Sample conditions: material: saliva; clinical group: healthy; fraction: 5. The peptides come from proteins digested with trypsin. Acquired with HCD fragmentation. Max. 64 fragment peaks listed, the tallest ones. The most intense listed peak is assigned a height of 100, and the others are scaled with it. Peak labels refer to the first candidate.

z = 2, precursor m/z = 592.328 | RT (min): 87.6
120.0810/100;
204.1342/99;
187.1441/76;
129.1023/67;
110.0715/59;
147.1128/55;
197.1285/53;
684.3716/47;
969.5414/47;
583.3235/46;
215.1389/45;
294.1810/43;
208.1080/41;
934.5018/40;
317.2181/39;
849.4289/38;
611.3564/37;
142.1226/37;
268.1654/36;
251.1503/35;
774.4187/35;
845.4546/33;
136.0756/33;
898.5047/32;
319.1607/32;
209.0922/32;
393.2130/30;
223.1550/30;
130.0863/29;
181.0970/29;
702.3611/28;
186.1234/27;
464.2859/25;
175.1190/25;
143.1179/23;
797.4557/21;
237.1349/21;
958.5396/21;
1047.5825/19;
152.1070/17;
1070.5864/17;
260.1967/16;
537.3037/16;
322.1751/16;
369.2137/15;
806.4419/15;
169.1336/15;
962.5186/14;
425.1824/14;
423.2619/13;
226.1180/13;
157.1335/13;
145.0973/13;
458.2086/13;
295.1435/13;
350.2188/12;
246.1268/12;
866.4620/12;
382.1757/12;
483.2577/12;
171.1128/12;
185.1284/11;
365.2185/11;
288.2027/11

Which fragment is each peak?
y1+ +K 147.1128, y2+ +G 204.1342, y3+ +L 317.2181, y4+ +F 464.2859, y5+ +F 611.3564, y6+ +Y 774.4187, y7+ +A 845.4546, y8+ +I 958.5396, b2+ +QP 226.1180, y1-H2O+ 129.1023, y1-NH3+ 130.0863, y2-H2O+ 186.1234, b2-H2O+ 208.1080, b2-NH3+ 209.0922, b3-NH3+ 322.1751, b4-NH3+ 393.2130, b6-H2O+ 702.3611, b7-H2O+ 849.4289, b8-H2O+ 962.5186, parent-H2O++ 583.3235, internal LG-CO 143.1179, internal IA-CO 157.1335, internal LG 171.1128, internal IA 185.1284, internal FF 295.1435, internal AYF 382.1757, internal YFF 458.2086, Imm-F 120.0810, Imm-Y 136.0756

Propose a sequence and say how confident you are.
QPIAYFFLGK (secure, 99%)

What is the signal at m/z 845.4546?
That peak, m/z 845.4546, is y7+: the last 7 residues (AYFFLGK), charge 1+.